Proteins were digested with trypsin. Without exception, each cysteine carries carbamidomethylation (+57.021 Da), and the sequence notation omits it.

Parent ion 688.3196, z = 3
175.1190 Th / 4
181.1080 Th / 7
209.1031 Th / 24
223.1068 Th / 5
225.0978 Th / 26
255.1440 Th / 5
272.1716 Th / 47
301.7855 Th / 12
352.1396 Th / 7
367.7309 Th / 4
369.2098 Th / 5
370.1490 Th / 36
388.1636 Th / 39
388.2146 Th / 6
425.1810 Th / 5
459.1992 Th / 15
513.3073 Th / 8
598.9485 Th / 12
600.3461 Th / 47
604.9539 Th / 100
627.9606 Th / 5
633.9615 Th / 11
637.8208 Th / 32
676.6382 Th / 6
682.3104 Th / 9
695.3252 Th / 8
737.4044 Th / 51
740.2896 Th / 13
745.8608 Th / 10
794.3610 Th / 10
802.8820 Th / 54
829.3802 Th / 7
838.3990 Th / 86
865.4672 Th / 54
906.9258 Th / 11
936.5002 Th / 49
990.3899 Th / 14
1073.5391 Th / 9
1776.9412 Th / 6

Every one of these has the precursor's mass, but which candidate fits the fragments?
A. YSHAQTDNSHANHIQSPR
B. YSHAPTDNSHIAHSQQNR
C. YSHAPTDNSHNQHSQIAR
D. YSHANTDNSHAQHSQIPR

D, i.e. YSHANTDNSHAQHSQIPR. Matched b and y ions by option: 10 for A, 6 for B, 6 for C and 15 for D.

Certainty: 99%
Fragment assignments: 175.1190 y1, 181.1080 int. HA-28, 209.1031 int. HA, 223.1068 a2, 225.0978 int. SH, 255.1440 y2-17, 272.1716 y2, 369.2098 y6^2+, 370.1490 b3-18, 388.1636 b3, 459.1992 b4, 600.3461 y5, 604.9539 y16^3+, 633.9615 y17^3+, 637.8208 y11^2+, 682.3104 p-18^3+, 737.4044 y6, 745.8608 y13^2+, 794.3610 y14-17^2+, 802.8820 y14^2+, 838.3990 y15^2+, 865.4672 y7, 906.9258 y16^2+, 936.5002 y8, 990.3899 b9